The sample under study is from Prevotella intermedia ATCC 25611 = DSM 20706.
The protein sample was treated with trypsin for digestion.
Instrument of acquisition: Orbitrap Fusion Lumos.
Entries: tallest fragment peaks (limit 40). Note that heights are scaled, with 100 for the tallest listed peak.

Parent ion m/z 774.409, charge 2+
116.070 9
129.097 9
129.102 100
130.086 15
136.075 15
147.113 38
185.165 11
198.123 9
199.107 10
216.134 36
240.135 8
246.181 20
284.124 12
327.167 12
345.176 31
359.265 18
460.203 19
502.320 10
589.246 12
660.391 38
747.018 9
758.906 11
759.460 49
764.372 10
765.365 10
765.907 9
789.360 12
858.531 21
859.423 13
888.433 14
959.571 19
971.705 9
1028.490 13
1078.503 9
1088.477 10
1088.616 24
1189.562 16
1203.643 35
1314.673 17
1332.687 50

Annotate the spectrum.
y1 (147.11); y2 (246.18); y3 (359.27); y4 (502.32); y6 (660.39); y7 (759.46); y8 (858.53); y9 (959.57); y10 (1088.62); y11 (1203.64); y12 (1332.69); b2 (216.13); b3 (345.18); b4 (460.20); b5 (589.25); b7 (789.36); b8 (888.43); b11 (1189.56); y1-H2O (129.10); y1-NH3 (130.09); y12-H2O (1314.67); b2-H2O (198.12); b2-NH3 (199.11); b3-H2O (327.17); b10-H2O (1028.49)

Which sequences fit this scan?
SKEDETVVGTE[Methyl]LVK (strong)

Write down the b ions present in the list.
b2, b3, b4, b5, b7, b8 and b11.

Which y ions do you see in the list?
y1, y2, y3, y4, y6, y7, y8, y9, y10, y11 and y12.